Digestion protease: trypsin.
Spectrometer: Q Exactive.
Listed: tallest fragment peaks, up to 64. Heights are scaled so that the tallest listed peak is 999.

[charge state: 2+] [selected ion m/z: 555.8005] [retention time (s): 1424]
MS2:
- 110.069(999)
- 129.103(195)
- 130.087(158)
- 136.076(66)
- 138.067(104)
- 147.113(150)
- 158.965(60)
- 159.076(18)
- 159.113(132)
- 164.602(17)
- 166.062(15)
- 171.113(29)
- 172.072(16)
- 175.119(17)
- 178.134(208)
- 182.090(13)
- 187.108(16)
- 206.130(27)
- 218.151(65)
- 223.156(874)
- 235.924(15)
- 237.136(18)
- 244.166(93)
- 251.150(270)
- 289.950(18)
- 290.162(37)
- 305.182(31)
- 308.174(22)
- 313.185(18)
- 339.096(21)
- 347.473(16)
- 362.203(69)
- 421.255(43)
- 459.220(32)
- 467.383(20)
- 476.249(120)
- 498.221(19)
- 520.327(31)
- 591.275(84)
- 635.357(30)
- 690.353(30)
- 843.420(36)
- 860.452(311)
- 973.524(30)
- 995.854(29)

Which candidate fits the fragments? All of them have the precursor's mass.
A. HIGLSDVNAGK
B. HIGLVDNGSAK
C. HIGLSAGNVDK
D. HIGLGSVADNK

Chosen: B (HIGLVDNGSAK). Matches among the b and y ions: 7 for A, 14 for B, 8 for C and 7 for D.

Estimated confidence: 0.99
Peak labels:
immonium H	110.07
y1-H2O+	129.10
y1-NH3+	130.09
y1+	147.11
int. SA	159.08
int. IG	171.11
int. NG	172.07
y2+	218.15
a2+	223.16
b2+	251.15
b3-H2O+	290.16
y3+	305.18
b3+	308.17
y4+	362.20
b4+	421.26
y5-NH3+	459.22
y5+	476.25
b5+	520.33
y6+	591.28
b6+	635.36
y7+	690.35
y9-NH3+	843.42
y9+	860.45
y10+	973.52